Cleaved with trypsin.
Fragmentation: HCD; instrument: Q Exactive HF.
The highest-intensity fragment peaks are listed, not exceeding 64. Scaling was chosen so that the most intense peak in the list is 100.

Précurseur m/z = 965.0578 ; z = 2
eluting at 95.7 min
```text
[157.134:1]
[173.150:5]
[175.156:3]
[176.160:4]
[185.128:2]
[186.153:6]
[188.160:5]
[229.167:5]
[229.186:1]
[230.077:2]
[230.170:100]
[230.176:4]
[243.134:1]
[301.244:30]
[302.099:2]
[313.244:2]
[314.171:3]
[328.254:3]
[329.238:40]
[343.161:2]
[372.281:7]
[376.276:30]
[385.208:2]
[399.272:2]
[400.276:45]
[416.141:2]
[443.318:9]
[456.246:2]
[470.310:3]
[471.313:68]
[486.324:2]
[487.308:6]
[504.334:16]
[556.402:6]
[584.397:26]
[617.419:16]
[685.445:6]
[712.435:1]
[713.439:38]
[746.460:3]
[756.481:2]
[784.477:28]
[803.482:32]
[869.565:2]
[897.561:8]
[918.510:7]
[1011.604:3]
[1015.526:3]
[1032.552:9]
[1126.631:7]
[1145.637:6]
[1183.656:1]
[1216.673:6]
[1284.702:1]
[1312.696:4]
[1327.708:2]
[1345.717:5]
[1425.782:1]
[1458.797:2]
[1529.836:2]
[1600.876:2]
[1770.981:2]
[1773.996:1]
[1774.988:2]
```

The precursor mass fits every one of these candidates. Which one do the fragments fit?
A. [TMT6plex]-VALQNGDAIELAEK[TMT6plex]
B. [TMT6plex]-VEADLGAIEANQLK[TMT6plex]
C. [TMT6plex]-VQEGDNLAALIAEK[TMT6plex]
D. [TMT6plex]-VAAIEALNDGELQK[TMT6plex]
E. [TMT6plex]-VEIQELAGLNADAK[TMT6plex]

Option: D; peptide: [TMT6plex]-VAAIEALNDGELQK[TMT6plex].

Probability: 99%
Fragment annotation: internal AI-CO 157.134, internal AI 185.128, internal ND 230.077, tag ion 230.170, internal IE 243.134, a1 301.244, internal DGE 302.099, internal AIE 314.171, b1 329.238, internal LND 343.161, a2 372.281, y1 376.276, internal AAIE 385.208, b2 400.276, internal NDGE 416.141, a3 443.318, b3 471.313, y2-H2O 486.324, y2-NH3 487.308, y2 504.334, a4 556.402, b4 584.397, y3 617.419, a5 685.445, b5 713.439, y4 746.460, a6 756.481, b6 784.477, y5 803.482, a7 869.565, b7 897.561, y6 918.510, b8 1011.604, y7-NH3 1015.526, y7 1032.552, b9 1126.631, y8 1145.637, b10 1183.656, y9 1216.673, a11 1284.702, b11 1312.696, y10-H2O 1327.708, y10 1345.717, b12 1425.782, y11 1458.797, y12 1529.836, y13 1600.876